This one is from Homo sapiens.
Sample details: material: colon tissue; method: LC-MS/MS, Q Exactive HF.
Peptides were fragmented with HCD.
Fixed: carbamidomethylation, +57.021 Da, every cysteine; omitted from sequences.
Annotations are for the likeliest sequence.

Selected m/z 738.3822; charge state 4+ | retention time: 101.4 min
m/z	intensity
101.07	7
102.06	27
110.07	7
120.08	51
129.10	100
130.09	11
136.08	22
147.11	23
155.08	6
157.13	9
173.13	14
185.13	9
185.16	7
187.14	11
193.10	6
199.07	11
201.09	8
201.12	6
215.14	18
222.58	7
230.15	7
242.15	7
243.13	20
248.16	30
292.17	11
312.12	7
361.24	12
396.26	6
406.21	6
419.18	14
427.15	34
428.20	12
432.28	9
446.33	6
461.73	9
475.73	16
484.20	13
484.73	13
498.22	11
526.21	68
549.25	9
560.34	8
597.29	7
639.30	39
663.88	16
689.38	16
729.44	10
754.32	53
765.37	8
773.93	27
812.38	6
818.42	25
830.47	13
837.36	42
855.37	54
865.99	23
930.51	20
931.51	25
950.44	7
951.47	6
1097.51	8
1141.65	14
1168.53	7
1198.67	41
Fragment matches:
147.11 y1 +K
248.16 y2 +T
361.24 y3 +L
432.28 y4 +A
560.34 y5 +Q
689.38 y6 +E
818.42 y7 +E
931.51 y8 +L
1141.65 y10 +PL
1198.67 y11 +G
663.88 y12 2+ +K
773.93 y14 2+ +GY
830.47 y15 2+ +L
865.99 y16 2+ +A
930.51 y17 2+ +E
129.10 y1-H2O
130.09 y1-NH3
230.15 y2-H2O
242.15 int. ALG
396.26 int. KGPL
406.21 int. GYKG
101.07 Imm-Q
102.06 Imm-E
136.08 Imm-Y
Peptide candidates:
1. TM(ox)EGDVLDTLEALGYKGPLLEEQALTK, 0.99
Molecular formula: C129H212N30O46S; Share of listed intensity explained: 43%; Bonds covered: 15 of 26; Species: Homo sapiens